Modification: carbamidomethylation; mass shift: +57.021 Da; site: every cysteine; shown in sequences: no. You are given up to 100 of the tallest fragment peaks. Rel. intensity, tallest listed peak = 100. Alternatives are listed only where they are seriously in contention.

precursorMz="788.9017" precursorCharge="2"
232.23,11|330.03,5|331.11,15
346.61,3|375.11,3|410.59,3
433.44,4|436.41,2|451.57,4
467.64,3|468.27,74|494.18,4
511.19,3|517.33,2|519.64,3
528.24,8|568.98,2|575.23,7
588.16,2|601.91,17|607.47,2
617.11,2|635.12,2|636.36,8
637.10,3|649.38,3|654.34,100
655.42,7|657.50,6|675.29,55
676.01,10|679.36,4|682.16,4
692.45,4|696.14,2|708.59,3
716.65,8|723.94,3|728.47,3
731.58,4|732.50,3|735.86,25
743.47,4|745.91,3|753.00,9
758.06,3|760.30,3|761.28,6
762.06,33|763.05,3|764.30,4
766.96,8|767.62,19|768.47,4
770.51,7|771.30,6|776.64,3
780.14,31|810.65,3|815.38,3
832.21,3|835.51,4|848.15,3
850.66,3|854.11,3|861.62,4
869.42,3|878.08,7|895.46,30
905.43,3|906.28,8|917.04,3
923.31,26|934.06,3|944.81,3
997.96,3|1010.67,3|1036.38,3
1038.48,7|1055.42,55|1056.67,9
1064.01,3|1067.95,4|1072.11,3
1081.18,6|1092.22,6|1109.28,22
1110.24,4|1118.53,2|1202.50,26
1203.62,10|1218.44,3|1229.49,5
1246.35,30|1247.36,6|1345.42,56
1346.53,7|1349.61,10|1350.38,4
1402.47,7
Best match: GGIFFCQIWHVGR
Posterior probability: 85%
Alternatives: GGIFFCQLWHVGR (15%)
Leucine and isoleucine cannot be told apart here.
PTMs: only the fixed ones | Molecular formula: C74H105N21O16S | Calculated mass: 1575.7769 Da | Matched intensity: 68% | Measured neutral mass: 1575.789 Da | Order not shown by the fragments: G1-I3
What each peak is, assuming the first: 232.23 [y2] | 331.11 [y3] | 468.27 [y4] | 654.34 [y5] | 767.62 [y6] | 895.46 [y7] | 1055.42 [y8] | 528.24 [y8^2+] | 1202.50 [y9] | 601.91 [y9^2+] | 1349.61 [y10] | 675.29 [y10^2+] | 375.11 [b4] | 682.16 [b6] | 923.31 [b8] | 1109.28 [b9] | 1246.35 [b10] | 1345.42 [b11] | 1402.47 [b12] | 636.36 [y5-18] | 1038.48 [y8-17] | 905.43 [b8-18] | 906.28 [b8-17] | 1229.49 [b10-17] | 494.18 [a5] | 780.14 [prec-18^2+] | 655.42 [y5 M+1] | 768.47 [y6 M+1] | 1110.24 [b9 M+1] | 1203.62 [y9 M+1] | 1247.36 [b10 M+1] | 1346.53 [b11 M+1]

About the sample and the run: The sample material stems from Oryza sativa. Conditions of this sample: material: undifferentiated cultured cells; extract: tryptic digest; fraction: IEF fraction 5. The protein sample was treated with trypsin for digestion. The mass spectrometer used for acquisition was LTQ Orbitrap. Fragment tolerance: 0.5 m/z.